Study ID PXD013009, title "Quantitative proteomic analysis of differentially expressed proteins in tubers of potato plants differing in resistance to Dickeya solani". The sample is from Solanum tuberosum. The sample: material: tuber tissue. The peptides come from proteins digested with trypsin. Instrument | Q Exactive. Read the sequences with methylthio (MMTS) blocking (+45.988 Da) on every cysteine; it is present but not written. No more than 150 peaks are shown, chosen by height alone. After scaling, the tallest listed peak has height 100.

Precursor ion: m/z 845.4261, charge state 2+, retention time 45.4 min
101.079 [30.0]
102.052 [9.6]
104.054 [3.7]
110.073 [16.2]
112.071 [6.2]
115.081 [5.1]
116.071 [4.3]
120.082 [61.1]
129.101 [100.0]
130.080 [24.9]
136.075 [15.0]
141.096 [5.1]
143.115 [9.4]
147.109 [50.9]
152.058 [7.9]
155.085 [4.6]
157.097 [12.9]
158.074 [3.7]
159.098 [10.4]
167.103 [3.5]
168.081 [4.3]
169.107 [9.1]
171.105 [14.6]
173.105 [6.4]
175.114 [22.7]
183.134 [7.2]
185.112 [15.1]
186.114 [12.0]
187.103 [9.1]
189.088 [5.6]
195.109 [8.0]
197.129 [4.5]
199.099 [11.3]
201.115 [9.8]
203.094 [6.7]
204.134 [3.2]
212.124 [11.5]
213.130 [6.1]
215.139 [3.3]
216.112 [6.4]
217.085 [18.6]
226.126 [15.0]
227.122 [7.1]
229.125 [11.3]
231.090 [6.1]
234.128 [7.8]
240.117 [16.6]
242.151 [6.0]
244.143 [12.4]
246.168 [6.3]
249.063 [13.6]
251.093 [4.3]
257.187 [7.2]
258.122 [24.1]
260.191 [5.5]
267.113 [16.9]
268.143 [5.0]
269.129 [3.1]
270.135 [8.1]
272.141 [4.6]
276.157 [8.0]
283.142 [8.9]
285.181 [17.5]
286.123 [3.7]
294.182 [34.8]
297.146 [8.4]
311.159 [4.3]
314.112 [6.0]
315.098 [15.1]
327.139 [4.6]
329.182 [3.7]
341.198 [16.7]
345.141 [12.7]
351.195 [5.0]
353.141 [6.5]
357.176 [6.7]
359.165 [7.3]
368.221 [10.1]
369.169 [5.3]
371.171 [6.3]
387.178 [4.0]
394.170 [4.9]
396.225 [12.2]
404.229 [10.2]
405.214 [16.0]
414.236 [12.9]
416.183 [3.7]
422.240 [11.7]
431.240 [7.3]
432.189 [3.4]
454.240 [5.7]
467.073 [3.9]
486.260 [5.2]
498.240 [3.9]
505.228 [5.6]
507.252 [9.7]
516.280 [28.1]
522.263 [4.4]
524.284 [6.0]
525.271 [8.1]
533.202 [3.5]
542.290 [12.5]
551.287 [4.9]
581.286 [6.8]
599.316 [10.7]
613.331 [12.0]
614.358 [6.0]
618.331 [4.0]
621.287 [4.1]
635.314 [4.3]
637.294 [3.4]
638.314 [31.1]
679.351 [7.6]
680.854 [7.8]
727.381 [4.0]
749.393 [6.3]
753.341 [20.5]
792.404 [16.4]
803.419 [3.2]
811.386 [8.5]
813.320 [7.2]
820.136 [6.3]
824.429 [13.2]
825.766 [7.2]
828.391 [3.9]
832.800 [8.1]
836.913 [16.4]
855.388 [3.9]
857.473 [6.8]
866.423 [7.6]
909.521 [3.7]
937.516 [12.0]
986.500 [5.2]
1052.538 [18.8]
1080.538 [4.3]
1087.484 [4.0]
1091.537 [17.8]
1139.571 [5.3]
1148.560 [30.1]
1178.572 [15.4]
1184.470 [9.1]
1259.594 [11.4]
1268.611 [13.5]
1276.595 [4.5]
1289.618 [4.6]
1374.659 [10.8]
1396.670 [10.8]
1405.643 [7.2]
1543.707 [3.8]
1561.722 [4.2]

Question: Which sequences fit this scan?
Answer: KGVEQGPQIDSEQFK (firm)

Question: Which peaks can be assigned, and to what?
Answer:
immonium F: 120.08
y1-H2O: 129.10
int. QGP: 283.14
y2: 294.18
int. SEQ: 345.14
int. VEQ: 357.18
b4-H2O: 396.23
y3-H2O: 404.23
y3-NH3: 405.21
b4: 414.24
y3: 422.24
b5-H2O: 524.28
b5-NH3: 525.27
b5: 542.29
y4: 551.29
b6: 599.32
y5-NH3: 621.29
y5: 638.31
y6: 753.34
b8: 824.43
prec-NH3++: 836.91
y7: 866.42
a9: 909.52
b9: 937.52
b10: 1052.54
y9: 1091.54
b11: 1139.57
y10: 1148.56
y11-NH3: 1259.59
b12: 1268.61
b13: 1396.67

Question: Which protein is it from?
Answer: Aldehyde dehydrogenase domain-containing protein (KY290_018703, A0ABQ7VEY5), residues 371 to 385 (shared; other genes: 1).

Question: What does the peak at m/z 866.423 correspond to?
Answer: The signal at m/z 866.423 is annotated y7: the last 7 residues (IDSEQFK), charge 1+.

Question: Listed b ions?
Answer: b4, b5, b6, b8, b9, b10, b11, b12 and b13.

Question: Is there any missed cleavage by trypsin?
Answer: Uncut after K1; total 1.